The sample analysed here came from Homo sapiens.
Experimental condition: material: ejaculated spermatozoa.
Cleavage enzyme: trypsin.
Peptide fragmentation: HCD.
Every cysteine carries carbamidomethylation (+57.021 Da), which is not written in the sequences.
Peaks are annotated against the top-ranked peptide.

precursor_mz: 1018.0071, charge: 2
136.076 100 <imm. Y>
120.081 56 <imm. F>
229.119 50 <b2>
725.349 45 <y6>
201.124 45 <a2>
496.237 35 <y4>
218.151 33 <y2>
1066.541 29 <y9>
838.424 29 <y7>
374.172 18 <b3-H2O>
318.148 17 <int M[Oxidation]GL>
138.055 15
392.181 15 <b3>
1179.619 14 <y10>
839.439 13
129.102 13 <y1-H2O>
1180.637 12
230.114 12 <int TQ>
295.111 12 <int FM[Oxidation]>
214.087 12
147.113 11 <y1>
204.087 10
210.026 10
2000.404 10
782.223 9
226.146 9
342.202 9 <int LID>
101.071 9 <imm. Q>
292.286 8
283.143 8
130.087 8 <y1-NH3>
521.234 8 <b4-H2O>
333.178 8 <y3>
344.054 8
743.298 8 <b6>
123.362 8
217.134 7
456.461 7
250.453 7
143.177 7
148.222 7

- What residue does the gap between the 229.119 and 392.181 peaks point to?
  Spacing 163.062 -> tyrosine (Y), residue mass 163.063.

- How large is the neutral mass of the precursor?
  2034.000 Da, which is the difference m/z − 1.00728 multiplied by 2.

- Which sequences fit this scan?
  EVYFM[Oxidation]GLIDILTQYDAK (0.99)